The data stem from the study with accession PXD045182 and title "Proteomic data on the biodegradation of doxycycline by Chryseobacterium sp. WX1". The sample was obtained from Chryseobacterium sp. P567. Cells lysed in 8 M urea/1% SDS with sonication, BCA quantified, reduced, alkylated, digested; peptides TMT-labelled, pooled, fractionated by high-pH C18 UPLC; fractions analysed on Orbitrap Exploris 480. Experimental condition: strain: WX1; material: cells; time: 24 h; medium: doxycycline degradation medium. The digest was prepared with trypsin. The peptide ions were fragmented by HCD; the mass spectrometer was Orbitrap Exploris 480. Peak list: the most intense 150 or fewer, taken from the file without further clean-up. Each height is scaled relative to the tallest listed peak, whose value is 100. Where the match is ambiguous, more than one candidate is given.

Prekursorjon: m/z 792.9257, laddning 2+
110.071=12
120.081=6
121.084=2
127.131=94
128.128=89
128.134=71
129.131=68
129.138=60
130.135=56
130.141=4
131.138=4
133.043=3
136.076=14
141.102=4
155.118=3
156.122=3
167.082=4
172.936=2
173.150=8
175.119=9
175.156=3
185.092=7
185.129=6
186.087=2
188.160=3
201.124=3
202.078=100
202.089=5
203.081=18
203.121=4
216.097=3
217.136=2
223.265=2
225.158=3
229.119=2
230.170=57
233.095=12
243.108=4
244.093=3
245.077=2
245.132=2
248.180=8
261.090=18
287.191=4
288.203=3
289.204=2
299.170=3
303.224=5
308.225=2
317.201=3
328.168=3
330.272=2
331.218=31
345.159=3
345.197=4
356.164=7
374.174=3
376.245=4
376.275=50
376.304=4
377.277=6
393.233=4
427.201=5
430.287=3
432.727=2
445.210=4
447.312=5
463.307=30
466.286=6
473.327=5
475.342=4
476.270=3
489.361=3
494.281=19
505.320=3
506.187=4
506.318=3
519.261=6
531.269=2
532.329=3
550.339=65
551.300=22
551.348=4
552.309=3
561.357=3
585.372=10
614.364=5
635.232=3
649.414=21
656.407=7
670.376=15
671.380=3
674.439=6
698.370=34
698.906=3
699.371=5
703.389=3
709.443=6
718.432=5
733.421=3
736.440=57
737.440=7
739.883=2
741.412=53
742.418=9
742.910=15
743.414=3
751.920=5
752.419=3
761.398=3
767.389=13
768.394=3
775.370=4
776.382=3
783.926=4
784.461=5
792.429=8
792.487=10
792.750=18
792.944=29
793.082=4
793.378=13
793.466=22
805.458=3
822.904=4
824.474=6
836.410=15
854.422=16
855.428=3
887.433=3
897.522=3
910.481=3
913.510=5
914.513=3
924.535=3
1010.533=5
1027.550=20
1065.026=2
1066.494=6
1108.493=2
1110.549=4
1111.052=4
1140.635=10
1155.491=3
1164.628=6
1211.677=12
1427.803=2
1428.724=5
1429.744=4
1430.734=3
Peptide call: EMIALNEQAPTVLR, probability 0.90
Chemical formula: C68H117N19O22S
Error: +1.7 ppm
Matched intensity: 34%
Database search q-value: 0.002
Measured neutral mass: 1583.837 Da
Order not fixed by the main ion series: E1-M2, P10-V12
Identified fragments: y1 175.12, y2 288.20, y5 585.37, y6 656.41, y7 784.46, y8 913.51, y9 1027.55, y10 1140.64, y11 1211.68, b2 261.09, b3 374.17, b4 445.21, y9-17 1010.53, b3-18 356.16, b4-18 427.20, a2 233.10, precursor-18^2+ 783.93, reporter 127.13, reporter 128.13, reporter 128.13, reporter 129.13, reporter 129.14, reporter 130.14, reporter 130.14, reporter 131.14, y8 isotope 914.51